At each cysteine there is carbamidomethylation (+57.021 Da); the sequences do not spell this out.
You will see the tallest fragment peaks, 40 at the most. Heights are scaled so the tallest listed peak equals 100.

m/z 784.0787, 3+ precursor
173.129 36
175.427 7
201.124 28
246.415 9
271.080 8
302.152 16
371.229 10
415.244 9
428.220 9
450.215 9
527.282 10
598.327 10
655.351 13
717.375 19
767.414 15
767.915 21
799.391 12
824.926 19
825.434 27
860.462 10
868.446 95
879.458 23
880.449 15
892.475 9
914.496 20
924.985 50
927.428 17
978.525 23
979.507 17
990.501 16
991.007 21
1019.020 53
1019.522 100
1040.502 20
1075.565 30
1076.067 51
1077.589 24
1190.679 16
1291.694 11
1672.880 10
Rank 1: TVIGMLSDGGGATLVVSHGYFLR, probability 99%
Mods: none
Formula: C105H168N28O31S
Share of listed intensity explained: 81%
Source protein: Alpha-ribazole phosphatase (cobC, A0A0D8FUD8)
Protein positions: 135-157
Taxon: Ferrimicrobium acidiphilum
Neutral mass: 2349.214 Da
Order not fixed by the main ion series: T1-V2, G9-A12, S17-H18, Y20-R23
Labelled peaks:
173.129 36 a_2
175.427 7 unassigned
201.124 28 b_2
246.415 9 unassigned
271.080 8 unassigned
302.152 16 IGM internal
371.229 10 b_4
415.244 9 unassigned
428.220 9 unassigned
450.215 9 unassigned
527.282 10 unassigned
598.327 10 y_4
655.351 13 y_5
717.375 19 y_21(3+)
767.414 15 y_15(2+)
767.915 21 y_15(2+) iso1
799.391 12 b_8-H2O
824.926 19 y_16(2+)
825.434 27 y_16(2+) iso1
860.462 10 unassigned
868.446 95 y_17(2+)
879.458 23 y_7
880.449 15 unassigned
892.475 9 unassigned
914.496 20 unassigned
924.985 50 y_18(2+)
927.428 17 unassigned
978.525 23 y_8
979.507 17 unassigned
990.501 16 y_19(2+)
991.007 21 y_19(2+) iso1
1019.020 53 y_20(2+)
1019.522 100 y_20(2+) iso1
1040.502 20 unassigned
1075.565 30 y_21(2+)
1076.067 51 y_21(2+) iso1
1077.589 24 y_9
1190.679 16 y_10
1291.694 11 y_11
1672.880 10 unassigned

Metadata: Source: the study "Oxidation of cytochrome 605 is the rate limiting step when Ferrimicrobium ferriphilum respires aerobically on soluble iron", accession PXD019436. The analysed material came from Ferrimicrobium acidiphilum DSM 19497. Proteins were digested with trypsin. Instrument used: Orbitrap Fusion. Fragmentation used: HCD.